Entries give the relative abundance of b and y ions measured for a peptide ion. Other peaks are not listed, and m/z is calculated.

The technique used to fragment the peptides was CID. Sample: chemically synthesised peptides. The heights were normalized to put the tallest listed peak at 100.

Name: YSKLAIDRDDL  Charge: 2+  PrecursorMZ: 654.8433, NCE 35
* (817.405,100) [y7]
* (589.296,74) [b10++]
* (930.489,63) [y8]
* (746.368,41) [y6]
* (529.796,40) [y9++]
* (633.284,36) [y5]
* (492.282,34) [b4]
* (518.257,24) [y4]
* (474.269,23) [b8++]
* (531.783,20) [b9++]
* (563.319,19) [b5]
* (573.312,19) [y10++]
* (791.430,18) [b7]
* (676.403,11) [b6]
* (379.198,9) [b3]
* (1062.558,5) [b9]
* (1058.584,4) [y9]
* (1177.585,3) [b10]
* (251.103,2) [b2]
* (465.748,2) [y8++]
* (947.531,2) [b8]
* (247.129,1) [y2]

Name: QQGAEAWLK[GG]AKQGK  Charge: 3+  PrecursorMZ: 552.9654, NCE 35
* (700.886,100) [y12++]
* (636.857,82) [y10++]
* (572.335,80) [y9++]
* (536.817,32) [y8++]
* (387.235,19) [y6++]
* (443.777,15) [y7++]
* (531.325,14) [y5]
* (672.375,13) [y11++]
* (514.226,11) [b5]
* (460.288,8) [y4]
* (755.892,8) [b13++]
* (773.463,7) [y6]
* (314.146,5) [b3]
* (332.193,5) [y3]
* (764.915,5) [y13++]
* (204.134,3) [y2]
* (257.124,2) [b2]
* (266.166,2) [y5++]
* (385.183,2) [b4]
* (563.786,2) [b9++]
* (599.304,2) [b10++]
* (771.342,2) [b7]
* (886.547,2) [y7]
* (585.263,1) [b6]
* (663.352,1) [b11++]
* (727.381,1) [b12++]

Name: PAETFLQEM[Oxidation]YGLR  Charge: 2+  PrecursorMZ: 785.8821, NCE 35
* (912.424,100) [y7]
* (1025.508,99) [y8]
* (1172.577,53) [y9]
* (659.340,42) [b6]
* (655.323,39) [y5]
* (1273.625,38) [y10]
* (546.256,31) [b5]
* (508.288,30) [y4]
* (298.140,22) [b3]
* (345.224,21) [y3]
* (399.187,21) [b4]
* (916.441,19) [b8]
* (1063.476,17) [b9]
* (1226.540,17) [b10]
* (1396.645,16) [b12]
* (1402.667,14) [y11]
* (701.837,10) [y11++]
* (288.203,9) [y2]
* (1283.561,9) [b11]
* (586.792,5) [y9++]
* (737.356,5) [y12++]
* (637.316,3) [y10++]
* (1473.704,1) [y12]